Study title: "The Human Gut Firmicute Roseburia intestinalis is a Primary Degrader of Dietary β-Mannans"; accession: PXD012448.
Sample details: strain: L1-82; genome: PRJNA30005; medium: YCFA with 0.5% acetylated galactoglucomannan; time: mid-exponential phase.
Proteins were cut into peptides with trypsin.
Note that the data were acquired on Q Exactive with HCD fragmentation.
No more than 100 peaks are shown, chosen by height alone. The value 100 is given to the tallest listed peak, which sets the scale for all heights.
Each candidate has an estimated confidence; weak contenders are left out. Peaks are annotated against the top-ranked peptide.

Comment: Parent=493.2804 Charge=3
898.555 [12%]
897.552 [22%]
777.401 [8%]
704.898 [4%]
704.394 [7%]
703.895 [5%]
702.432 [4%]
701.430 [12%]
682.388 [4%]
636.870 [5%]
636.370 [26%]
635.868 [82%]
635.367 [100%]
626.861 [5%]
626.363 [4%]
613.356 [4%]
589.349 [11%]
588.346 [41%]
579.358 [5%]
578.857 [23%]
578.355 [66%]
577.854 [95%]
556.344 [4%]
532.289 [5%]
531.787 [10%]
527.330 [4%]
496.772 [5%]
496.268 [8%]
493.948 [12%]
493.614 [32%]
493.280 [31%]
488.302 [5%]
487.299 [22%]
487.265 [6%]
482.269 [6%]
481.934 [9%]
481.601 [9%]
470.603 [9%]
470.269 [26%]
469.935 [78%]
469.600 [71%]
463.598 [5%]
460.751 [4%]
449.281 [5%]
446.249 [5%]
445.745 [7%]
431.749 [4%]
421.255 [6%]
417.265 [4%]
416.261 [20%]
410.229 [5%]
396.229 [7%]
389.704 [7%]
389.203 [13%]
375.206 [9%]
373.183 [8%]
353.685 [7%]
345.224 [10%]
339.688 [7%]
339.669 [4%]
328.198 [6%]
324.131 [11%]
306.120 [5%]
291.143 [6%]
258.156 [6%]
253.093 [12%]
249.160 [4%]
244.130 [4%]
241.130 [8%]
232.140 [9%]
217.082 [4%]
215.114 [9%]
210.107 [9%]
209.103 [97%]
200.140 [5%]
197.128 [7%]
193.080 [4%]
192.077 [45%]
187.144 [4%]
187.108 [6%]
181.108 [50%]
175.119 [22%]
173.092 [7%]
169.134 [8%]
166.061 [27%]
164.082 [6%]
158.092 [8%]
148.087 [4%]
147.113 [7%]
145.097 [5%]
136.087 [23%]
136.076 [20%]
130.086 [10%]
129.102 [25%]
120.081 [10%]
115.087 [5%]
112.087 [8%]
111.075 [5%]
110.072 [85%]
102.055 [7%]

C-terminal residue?
The residue is arginine (R).

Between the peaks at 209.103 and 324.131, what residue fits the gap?
Gap: 115.028 | Match: aspartate (D) | Residue mass: 115.027

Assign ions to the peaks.
y1 175.119; y2 232.140; y3 345.224; y4 416.261; y5 487.299; y6 588.346; y7 701.430; y9 897.552; y9 2+ 449.281; y10 2+ 527.330; y11 2+ 577.854; y12 2+ 635.367; y13 2+ 703.895; y13 3+ 469.600; b2 209.103; b3 324.131; b5 2+ 291.143; b6 2+ 339.669; b7 777.401; b7 2+ 389.203; b8 2+ 445.745; b9 2+ 496.268; b10 2+ 531.787; y1-NH3 158.092; y2-NH3 215.114; y3-NH3 328.198; y12-H2O 2+ 626.363; b3-H2O 306.120; b9-H2O 2+ 487.265; a2 181.108; p 3+ 493.280; TA-CO internal 145.097; PV-CO internal 169.134; TA internal 173.092; PV internal 197.128; DT internal 217.082; TAA internal 244.130; HD internal 253.093; TR internal 258.156; DTR internal 373.183; immonium H 110.072; immonium R-NH3 112.087; immonium H isotope 111.075; b2 isotope 210.107; b7 2+ isotope 389.704; y4 isotope 417.265; b8 2+ isotope 446.249; y13 3+ isotope 469.935; y13 3+ 2nd isotope 470.269; y13 3+ 3rd isotope 470.603; y5 isotope 488.302; p 3+ isotope 493.614; p 3+ 2nd isotope 493.948; b9 2+ isotope 496.772; b10 2+ isotope 532.289; y11 2+ isotope 578.355; y11 2+ 2nd isotope 578.857; y11 2+ 3rd isotope 579.358; y6 isotope 589.349; y12-H2O 2+ isotope 626.861; y12 2+ isotope 635.868; y12 2+ 2nd isotope 636.370; y12 2+ 3rd isotope 636.870; y7 isotope 702.432; y13 2+ isotope 704.394; y13 2+ 2nd isotope 704.898; y9 isotope 898.555

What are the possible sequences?
AHDTRPVITAALGR
Confidence: 0.99